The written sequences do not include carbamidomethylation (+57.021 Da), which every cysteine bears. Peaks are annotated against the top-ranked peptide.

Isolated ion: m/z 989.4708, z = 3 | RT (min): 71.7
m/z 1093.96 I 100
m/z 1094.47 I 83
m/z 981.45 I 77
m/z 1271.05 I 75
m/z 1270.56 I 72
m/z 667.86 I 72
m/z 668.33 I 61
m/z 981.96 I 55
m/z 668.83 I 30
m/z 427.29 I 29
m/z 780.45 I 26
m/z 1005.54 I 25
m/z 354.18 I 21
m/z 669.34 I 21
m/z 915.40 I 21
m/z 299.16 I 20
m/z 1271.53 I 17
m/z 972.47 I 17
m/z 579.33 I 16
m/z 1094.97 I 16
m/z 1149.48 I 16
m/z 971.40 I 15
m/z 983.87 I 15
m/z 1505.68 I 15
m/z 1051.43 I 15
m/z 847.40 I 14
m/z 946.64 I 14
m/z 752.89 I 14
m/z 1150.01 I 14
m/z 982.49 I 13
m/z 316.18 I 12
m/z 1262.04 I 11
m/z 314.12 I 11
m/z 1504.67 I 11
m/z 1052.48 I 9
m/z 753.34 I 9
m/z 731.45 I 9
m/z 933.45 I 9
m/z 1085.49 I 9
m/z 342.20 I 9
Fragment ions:
- 731.45: y5
- 933.45: y6 +W[Oxidation]
- 981.45: y15 2+
- 1093.96: y18 2+ +PGA
- 1271.05: y21 2+ +PQQ
- 299.16: b3 +IGQ
- 427.29: b4 +Q
- 780.45: b7 +PQQ
- 1005.54: b10 +PGA
- 915.40: y6-H2O
- 972.47: y15-H2O 2+
- 983.87: prec-H2O 3+
ID: IGQQPQQPGAPPQQDYTKAW[Oxidation]EEYYK
Confidence: 40%
Also possible: something unlisted 60%

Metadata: Sample source (organism): Homo sapiens. For digestion, trypsin was used. The measurements used Orbitrap Fusion Lumos as the mass spectrometer and HCD for fragmentation. Expect fragment mass errors of up to 0.5 m/z.